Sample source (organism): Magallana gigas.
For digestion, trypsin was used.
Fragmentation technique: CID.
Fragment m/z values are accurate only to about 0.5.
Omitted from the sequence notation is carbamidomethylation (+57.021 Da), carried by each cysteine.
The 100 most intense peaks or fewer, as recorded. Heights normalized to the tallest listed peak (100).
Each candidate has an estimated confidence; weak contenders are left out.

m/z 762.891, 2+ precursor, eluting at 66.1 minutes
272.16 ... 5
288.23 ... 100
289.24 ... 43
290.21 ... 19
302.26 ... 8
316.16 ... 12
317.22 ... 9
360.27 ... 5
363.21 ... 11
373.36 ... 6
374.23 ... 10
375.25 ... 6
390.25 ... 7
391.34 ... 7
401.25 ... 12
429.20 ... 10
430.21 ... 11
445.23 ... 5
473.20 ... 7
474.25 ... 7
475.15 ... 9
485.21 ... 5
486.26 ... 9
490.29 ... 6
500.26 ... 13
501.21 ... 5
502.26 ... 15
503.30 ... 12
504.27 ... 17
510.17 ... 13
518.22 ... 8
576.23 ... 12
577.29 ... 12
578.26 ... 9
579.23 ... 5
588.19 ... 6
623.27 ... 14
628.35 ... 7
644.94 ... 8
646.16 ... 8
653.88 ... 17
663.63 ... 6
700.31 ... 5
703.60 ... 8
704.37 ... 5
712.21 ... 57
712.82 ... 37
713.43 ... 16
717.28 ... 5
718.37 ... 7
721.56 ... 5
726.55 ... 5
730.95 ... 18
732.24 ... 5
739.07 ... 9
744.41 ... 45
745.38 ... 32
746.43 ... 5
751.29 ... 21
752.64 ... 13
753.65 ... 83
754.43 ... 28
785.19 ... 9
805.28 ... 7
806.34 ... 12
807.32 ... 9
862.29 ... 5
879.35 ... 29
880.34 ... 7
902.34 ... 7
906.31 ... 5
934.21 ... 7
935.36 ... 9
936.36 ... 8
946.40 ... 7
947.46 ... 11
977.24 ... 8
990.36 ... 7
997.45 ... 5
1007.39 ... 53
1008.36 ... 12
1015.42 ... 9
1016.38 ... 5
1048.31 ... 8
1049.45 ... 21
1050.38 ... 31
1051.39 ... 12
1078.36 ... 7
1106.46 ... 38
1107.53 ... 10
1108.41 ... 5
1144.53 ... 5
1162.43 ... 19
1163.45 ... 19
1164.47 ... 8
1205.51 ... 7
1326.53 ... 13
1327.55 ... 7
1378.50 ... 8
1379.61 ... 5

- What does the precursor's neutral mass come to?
  From (m/z − 1.00728) × 2 we get 1523.767 Da.

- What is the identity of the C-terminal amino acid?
  It is lysine (K).

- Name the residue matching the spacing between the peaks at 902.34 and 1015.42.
  The spacing of 113.08 matches leucine or isoleucine (L/I), whose residue mass is 113.08.

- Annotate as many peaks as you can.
  753.65 (prec-H2O^2) | 1007.39 (y8) | 1106.46 (y9) | 879.35 (y7) | 751.29 (y6) | 1162.43 (b10) | 653.88 (y11^2) | 504.27 (y8^2) | 623.27 (y5) | 510.17 (y4) | 500.26 (b5-H2O) | 1008.36 (y8 isotope) | 401.25 (b4-H2O) | 363.21 (y3) | 1107.53 (y9 isotope) | 1015.42 (b9) | 518.22 (b5) | 1378.50 (b12) | 646.16 (b6) | 990.36 (y8-NH3) | 880.34 (y7 isotope) | 628.35 (b6-H2O) | 902.34 (b8) | 1205.51 (y10) | 490.29 (a5) | 1016.38 (b9 isotope) | 1144.53 (b10-H2O) | 862.29 (y7-NH3) | 997.45 (b9-H2O) | 1379.61 (b12 isotope)

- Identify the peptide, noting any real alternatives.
  FATVVQQQLM[Oxidation]SEK, 99%

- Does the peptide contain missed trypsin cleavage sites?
  No.

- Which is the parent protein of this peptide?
  Thioredoxin domain-containing protein (A0A8W8KVI2), residues 279 to 291; the same sequence is also encoded elsewhere (other genes: 2).

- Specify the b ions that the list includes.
  b5, b6, b8, b9, b10 and b12.